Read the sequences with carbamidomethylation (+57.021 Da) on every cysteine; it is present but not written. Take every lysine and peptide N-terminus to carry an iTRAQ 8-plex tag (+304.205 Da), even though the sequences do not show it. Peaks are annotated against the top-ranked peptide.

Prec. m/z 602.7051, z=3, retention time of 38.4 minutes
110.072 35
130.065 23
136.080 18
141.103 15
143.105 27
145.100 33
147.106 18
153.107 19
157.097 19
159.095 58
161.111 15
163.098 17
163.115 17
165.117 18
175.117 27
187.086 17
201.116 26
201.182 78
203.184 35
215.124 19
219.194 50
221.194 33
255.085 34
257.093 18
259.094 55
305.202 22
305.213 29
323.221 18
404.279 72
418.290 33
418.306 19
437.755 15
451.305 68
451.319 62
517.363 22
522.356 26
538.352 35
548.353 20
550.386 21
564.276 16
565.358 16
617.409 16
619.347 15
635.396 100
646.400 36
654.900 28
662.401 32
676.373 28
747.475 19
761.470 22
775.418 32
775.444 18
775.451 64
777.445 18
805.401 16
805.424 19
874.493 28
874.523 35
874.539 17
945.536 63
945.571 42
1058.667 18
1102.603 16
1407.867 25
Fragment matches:
451.319: y1
538.352: y2
635.396: y3
404.279: b1
517.363: b2
646.400: b3
775.451: b4
874.523: b5
945.571: b6
305.213: cleaved tag
Best hit: VLEEVALIPSK (confidence 0.99)
Theoretical neutral mass: 1805.1124 Da
Mass error: -10.4 ppm
Cleavages seen: 9 of 10
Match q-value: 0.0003

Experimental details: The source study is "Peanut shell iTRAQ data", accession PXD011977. Species sampled: Arachis hypogaea. Sample details: run type: fraction series; material: shell; extract: high-pH reversed-phase peptide fraction; itraq channels: mixed treatment conditions. Protein cleavage by trypsin. The experiment used TripleTOF 5600 as its mass spectrometer.